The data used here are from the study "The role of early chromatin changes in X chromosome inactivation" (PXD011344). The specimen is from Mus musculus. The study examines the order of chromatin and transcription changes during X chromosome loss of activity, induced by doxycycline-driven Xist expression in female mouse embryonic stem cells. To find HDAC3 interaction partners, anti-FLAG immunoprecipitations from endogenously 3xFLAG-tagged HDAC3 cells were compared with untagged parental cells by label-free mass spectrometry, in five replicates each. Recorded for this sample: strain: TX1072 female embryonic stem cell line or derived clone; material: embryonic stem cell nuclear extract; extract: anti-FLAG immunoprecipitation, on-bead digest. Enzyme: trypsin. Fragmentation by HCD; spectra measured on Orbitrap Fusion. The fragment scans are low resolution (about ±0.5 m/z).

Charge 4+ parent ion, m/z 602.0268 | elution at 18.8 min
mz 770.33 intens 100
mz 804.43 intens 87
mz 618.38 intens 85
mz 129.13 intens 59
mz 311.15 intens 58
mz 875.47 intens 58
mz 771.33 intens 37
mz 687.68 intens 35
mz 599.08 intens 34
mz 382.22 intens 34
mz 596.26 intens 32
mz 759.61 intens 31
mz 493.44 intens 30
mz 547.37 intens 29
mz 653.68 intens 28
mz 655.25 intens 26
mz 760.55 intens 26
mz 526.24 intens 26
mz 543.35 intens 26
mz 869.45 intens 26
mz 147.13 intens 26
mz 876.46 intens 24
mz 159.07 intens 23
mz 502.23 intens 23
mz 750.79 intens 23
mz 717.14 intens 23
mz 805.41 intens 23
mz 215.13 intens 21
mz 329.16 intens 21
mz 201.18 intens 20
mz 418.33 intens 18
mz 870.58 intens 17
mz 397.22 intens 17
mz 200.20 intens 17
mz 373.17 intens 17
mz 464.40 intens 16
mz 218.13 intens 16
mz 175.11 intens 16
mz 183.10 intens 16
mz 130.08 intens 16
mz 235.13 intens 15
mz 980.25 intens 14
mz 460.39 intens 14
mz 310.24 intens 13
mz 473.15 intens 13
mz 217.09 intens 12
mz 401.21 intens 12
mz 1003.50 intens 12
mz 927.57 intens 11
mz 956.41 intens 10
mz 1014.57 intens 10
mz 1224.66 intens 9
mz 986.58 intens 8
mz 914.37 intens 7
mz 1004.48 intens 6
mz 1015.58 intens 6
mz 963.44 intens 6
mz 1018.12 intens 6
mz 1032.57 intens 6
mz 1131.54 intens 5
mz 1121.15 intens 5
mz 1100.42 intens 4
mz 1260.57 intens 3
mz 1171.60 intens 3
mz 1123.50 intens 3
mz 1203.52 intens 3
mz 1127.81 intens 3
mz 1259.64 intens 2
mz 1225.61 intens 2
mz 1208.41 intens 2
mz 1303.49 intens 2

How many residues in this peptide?
22 amino acid residues.

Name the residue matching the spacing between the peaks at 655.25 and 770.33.
It works out to 115.08, which fits aspartate (D) (residue mass 115.03).

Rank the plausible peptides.
* KLMGIKSEDEAGCSSVDEESYK (secure, 99%)

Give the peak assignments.
y6 770.33
y1-H2O 129.13
y6 iso1 771.33
y14^2 or y21^3 759.61
y5 655.25
y4 526.24
b5 543.35
y7 869.45
y1 147.13
b9^2 502.23
y14-H2O^2 750.79
y7 iso1 870.58
y3 397.22
b3 373.17
y2 310.24
y8 956.41
b10 1131.54
b21-H2O^2 1121.15
y11 1203.52
b12 1259.64